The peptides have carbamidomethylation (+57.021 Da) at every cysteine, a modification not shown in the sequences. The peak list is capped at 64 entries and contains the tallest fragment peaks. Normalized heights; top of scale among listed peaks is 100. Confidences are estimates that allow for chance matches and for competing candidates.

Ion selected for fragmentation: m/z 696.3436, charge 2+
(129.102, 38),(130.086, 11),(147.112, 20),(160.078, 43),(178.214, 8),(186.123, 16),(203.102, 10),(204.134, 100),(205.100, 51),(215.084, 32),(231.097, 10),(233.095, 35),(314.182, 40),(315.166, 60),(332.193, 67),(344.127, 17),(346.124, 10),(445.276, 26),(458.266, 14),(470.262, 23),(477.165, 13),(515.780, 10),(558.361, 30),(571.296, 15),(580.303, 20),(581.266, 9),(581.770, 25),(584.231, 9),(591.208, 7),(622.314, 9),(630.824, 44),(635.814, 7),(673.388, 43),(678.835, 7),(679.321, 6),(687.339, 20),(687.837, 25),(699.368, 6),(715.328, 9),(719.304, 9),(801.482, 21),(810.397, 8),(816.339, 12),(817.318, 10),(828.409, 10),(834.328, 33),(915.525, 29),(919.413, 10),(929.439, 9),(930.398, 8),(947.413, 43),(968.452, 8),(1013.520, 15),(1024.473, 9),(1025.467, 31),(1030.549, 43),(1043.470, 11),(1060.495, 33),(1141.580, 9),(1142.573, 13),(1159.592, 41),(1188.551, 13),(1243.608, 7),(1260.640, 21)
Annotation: 147.112 (y1) | 204.134 (y2) | 332.193 (y4) | 1060.495 (b11) | 1188.551 (b13) | 129.102 (y1-H2O) | 130.086 (y1-NH3) | 186.123 (y2-H2O) | 314.182 (y4-H2O) | 315.166 (y4-NH3) | 929.439 (y10-NH3) | 687.339 (parent-H2O++) | 687.837 (parent-NH3++)
Peptide candidates:
1. SATVSSSVPM[Oxidation]PAGGK [0.40]

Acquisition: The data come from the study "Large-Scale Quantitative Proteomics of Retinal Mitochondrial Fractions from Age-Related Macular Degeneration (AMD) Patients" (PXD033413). The sample originates from Homo sapiens. Peptides were generated by digestion with trypsin. The spectra were recorded on Orbitrap Fusion Lumos.